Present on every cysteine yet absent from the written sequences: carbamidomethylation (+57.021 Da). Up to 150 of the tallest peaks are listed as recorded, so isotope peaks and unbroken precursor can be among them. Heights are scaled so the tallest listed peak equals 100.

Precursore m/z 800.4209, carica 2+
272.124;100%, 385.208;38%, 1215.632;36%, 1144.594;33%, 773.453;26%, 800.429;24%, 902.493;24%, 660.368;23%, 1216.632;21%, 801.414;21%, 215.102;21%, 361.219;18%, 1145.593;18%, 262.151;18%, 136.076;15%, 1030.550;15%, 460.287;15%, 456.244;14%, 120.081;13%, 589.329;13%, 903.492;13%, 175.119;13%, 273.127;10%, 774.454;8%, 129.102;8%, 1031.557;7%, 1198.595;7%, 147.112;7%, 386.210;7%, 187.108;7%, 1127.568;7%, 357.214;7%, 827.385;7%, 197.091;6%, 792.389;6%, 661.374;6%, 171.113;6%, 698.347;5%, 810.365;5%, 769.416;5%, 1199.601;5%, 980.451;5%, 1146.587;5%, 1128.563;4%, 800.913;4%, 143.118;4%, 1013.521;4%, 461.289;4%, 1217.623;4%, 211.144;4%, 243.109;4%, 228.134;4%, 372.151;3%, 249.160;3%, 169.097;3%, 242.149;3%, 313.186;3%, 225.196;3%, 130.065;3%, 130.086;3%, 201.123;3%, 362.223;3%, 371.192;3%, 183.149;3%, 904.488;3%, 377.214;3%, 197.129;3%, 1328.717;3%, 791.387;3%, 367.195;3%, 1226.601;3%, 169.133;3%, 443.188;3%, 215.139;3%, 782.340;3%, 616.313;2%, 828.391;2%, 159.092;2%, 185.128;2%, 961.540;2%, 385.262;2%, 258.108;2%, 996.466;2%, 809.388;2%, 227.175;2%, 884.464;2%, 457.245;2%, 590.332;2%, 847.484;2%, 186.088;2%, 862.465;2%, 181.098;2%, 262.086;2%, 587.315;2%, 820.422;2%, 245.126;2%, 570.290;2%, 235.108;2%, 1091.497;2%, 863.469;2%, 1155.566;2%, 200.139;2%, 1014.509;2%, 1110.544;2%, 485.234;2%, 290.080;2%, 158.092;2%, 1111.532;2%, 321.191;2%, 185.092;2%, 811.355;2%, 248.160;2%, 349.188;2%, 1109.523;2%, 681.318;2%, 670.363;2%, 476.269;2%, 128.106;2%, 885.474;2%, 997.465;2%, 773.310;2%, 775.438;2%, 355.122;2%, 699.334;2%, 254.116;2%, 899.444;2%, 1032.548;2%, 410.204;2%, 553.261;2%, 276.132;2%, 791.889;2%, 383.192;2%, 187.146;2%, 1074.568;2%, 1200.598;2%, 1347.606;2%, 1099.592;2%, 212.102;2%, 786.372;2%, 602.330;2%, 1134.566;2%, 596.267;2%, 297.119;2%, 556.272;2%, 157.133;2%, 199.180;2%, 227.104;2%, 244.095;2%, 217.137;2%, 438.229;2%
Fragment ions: 175.119 [y1], 262.151 [y2], 361.219 [y3], 460.287 [y4], 589.329 [y5], 660.368 [y6], 773.453 [y7], 902.493 [y8], 1030.550 [y9], 1144.594 [y10], 1215.632 [y11], 1328.717 [y12], 215.102 [b2], 272.124 [b3], 385.208 [b4], 456.244 [b5], 570.290 [b6], 698.347 [b7], 827.385 [b8], 158.092 [y1-NH3], 245.126 [y2-NH3], 1013.521 [y9-NH3], 1127.568 [y10-NH3], 1198.595 [y11-NH3], 197.091 [b2-H2O], 254.116 [b3-H2O], 367.195 [b4-H2O], 553.261 [b6-NH3], 681.318 [b7-NH3], 810.365 [b8-NH3], 187.108 [a2], 357.214 [a4], 143.118 [internal GL-CO], 157.133 [internal LA-CO], 171.113 [internal GL], 185.128 [internal LA], 186.088 [internal AN], 242.149 [internal GLA], 243.109 [internal NQ], 258.108 [internal QE], 371.192 [internal QEL], 372.151 [internal NQE], 443.188 [internal ANQE], 485.234 [internal NQEL], 273.127 [b3 isotope], 362.223 [y3 isotope], 386.210 [b4 isotope], 457.245 [b5 isotope], 461.289 [y4 isotope], 590.332 [y5 isotope], 661.374 [y6 isotope], 774.454 [y7 isotope], 828.391 [b8 isotope], 903.492 [y8 isotope], 904.488 [y8 2nd isotope], 1031.557 [y9 isotope], 1128.563 [y10-NH3 isotope], 1145.593 [y10 isotope], 1146.587 [y10 2nd isotope], 1199.601 [y11-NH3 isotope], 1200.598 [y11-NH3 2nd isotope], 1216.632 [y11 isotope]
Match: [Formyl]-SVGLANQELAEVVSR (prob. 0.75); S[Formyl]VGLANQELAEVVSR (prob. 0.15)
The peaks do not settle the modification site.
Source protein: Arginase-2, mitochondrial (Arg2, O08691)
Position in protein: 91-105
Precursor neutral mass: 1598.827 Da

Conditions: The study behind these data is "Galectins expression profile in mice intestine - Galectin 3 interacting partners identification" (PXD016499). Taxonomy: Mus musculus. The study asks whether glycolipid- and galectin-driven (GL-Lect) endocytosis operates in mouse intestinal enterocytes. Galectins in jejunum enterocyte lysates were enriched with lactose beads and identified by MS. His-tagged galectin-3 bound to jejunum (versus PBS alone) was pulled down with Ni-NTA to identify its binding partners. Experimental condition: strain: C57BL/6; material: jejunum enterocytes. The proteins had been digested by trypsin. Fragmentation used: HCD.